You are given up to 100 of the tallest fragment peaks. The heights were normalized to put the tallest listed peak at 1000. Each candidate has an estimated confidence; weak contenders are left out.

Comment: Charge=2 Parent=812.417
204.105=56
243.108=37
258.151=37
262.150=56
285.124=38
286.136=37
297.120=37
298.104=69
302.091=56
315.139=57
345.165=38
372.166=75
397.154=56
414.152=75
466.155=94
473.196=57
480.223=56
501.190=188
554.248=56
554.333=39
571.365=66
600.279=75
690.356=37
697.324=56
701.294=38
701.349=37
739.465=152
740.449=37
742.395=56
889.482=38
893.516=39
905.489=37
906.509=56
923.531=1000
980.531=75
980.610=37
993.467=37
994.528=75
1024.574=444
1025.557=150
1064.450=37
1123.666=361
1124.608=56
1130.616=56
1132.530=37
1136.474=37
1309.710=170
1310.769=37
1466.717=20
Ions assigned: 262.150 y2 | 571.365 y5 | 923.531 y9 | 1024.574 y10 | 1123.666 y11 | 1309.710 y13 | 501.190 b5 | 554.333 y5-NH3 | 906.509 y9-NH3 | 297.120 b3-H2O | 298.104 b3-NH3 | 1132.530 b12-H2O | 473.196 a5
Potential peptides: {"DAQGEVTPSPAPVLSR": "90%"}
Mods: none
Elemental formula: C69H114N20O25
Monoisotopic mass: 1622.8264 Da
Intensity explained: 56%
Precursor neutral mass: 1622.819 Da

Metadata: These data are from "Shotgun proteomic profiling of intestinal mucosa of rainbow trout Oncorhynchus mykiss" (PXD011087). Derived from Oncorhynchus mykiss. Conditions of this sample: material: posterior intestinal mucosa; treatment: Yersinia ruckeri biotype 2 (A7959-11) bath exposure; time: 3 days post exposure; extract: FASP tryptic digest. Digestion was done with trypsin. Spectrometer: TripleTOF 5600.